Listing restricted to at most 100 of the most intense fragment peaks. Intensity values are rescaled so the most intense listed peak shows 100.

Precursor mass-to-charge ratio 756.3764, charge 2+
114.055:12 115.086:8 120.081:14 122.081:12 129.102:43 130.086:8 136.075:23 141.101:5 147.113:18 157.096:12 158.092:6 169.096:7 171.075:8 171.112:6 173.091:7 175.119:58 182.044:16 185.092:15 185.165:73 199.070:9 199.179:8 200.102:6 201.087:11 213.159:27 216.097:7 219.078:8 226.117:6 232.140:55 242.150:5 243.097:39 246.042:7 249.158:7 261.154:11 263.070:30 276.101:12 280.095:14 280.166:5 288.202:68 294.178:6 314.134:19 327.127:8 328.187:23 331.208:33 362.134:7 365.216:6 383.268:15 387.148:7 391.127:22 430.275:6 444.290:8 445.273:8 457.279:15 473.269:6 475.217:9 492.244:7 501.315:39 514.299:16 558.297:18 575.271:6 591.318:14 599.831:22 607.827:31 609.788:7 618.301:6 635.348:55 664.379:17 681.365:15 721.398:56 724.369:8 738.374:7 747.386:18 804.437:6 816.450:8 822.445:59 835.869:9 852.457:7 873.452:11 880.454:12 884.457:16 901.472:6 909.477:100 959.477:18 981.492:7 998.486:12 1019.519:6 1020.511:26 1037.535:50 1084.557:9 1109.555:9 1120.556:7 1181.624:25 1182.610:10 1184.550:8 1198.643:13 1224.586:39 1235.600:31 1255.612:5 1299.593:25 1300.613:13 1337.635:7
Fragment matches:
m/z 175.119: y(1) +R
m/z 232.140: y(2) +G
m/z 331.208: y(3) +V
m/z 444.290: y(4) +L
m/z 501.315: y(5) +G
m/z 664.379: y(6) +Y
m/z 721.398: y(7) +G
m/z 822.445: y(8) +T
m/z 909.477: y(9) +S
m/z 1037.535: y(10) +Q
m/z 1299.593: y(12) +DM[Oxidation]
m/z 213.159: b(2) +LV
m/z 328.187: b(3) +D
m/z 475.217: b(4) +M[Oxidation]
m/z 1337.635: b(13)
m/z 158.092: y(1)-NH3
m/z 804.437: y(8)-H2O
m/z 1019.519: y(10)-H2O
m/z 1020.511: y(10)-NH3
m/z 1235.600: y(12)-CH4SO
m/z 185.165: a(2)
m/z 129.102: internal-VG-CO
m/z 157.096: internal-VG
m/z 171.112: internal-GL
m/z 216.097: internal-QS
m/z 263.070: internal-DM[Oxidation]
m/z 276.101: internal-M[Oxidation]Q
m/z 391.127: internal-DM[Oxidation]Q
m/z 136.075: Y immonium
Ranking:
  LVDM[Oxidation]QSTGYGLVGR (0.99)
Modified residues: oxidation on M4
Share of listed intensity explained: 49%
Bonds covered: 12 of 13
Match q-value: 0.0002
Protein: DUF1995 domain-containing protein (PANT1444_LOCUS10846, A0A7S0HMG2)
Protein positions: 245-258
Observed mass: 1510.738 Da
Residues whose order the peaks leave open: L1-V2

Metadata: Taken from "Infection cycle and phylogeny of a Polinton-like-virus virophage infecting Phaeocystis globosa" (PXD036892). The sample: method: Q Exactive HF. The peptides come from proteins digested with trypsin. Ions fragmented via HCD.